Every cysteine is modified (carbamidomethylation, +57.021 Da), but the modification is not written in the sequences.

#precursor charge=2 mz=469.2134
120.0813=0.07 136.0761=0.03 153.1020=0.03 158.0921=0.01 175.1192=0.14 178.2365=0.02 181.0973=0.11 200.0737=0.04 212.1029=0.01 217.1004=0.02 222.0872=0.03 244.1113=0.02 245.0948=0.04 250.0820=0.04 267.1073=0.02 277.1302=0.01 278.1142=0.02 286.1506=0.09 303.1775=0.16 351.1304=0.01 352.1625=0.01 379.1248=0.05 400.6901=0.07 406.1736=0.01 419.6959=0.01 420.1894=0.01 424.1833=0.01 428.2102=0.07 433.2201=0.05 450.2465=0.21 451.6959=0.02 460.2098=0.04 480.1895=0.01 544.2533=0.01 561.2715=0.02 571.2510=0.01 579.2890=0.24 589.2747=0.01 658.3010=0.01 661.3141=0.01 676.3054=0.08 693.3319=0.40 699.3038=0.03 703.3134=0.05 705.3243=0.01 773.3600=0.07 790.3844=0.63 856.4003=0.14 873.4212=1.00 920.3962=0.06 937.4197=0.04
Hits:
* M(+15.99)PNEFQR (prob. 0.99)
Formula: C39H60N12O13S
Monoisotopic mass: 936.4124 Da
Mass error: -0.1 ppm
Intensity explained: 56%
Source protein: Speckle targeted PIP5K1A-regulated poly(A) polymerase-like (LOC113496117, A0A7E5VRX5)
Species: Trichoplusia ni
Neutral mass: 936.412 Da
Order taken from the database: none
Fragment annotation:
120.0813 → F immonium
158.0921 → y1-NH3
175.1192 → y1
181.0973 → b2-CH4SO
212.1029 → int(PN)
217.1004 → a2
245.0948 → b2
286.1506 → y2-NH3
303.1775 → y2
424.1833 → b4-CH4SO
433.2201 → y3-NH3
450.2465 → y3
460.2098 → p-H2O²⁺
571.2510 → b5-CH4SO
579.2890 → y4
676.3054 → y5-NH3
693.3319 → y5
773.3600 → y6-NH3
790.3844 → y6
937.4197 → p

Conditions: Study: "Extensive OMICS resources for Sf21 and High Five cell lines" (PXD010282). Species in the dataset: Spodoptera frugiperda and Trichoplusia ni. For digestion, trypsin was used. Fragments with a clear isotope pattern were recalculated as singly charged ions.